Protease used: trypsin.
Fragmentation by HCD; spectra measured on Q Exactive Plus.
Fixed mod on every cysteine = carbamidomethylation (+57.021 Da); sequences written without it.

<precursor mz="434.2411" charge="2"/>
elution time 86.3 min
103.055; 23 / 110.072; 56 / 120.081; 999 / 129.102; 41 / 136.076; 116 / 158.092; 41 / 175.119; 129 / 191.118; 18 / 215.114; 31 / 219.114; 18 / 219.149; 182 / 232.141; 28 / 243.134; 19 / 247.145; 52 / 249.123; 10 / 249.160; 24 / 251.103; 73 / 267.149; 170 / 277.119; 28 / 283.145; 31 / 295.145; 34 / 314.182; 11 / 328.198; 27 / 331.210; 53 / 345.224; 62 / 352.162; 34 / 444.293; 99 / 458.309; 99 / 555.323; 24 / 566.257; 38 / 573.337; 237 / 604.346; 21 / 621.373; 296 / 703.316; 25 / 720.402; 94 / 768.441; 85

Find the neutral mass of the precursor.
The m/z less the proton mass (1.00728), all multiplied by 2, is 866.468 Da.

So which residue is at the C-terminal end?
The residue is arginine (R).

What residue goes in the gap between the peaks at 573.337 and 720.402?
The spacing comes out at 147.065. That corresponds to phenylalanine (F), residue mass 147.068.

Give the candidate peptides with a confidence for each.
FFELVGR
Confidence in the match: 0.99

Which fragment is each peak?
  175.119 y1
  232.141 y2
  331.210 y3
  444.293 y4
  573.337 y5
  720.402 y6
  295.145 b2
  158.092 y1-NH3
  215.114 y2-NH3
  314.182 y3-NH3
  555.323 y5-H2O
  267.149 a2
  243.134 EL internal
  249.123 FE-CO internal
  277.119 FE internal
  120.081 F immonium
Probably co-isolated: VFYIGLR [z=2] - b2 247.145, y3 345.224, y4 458.309, y5 621.373, y6 768.441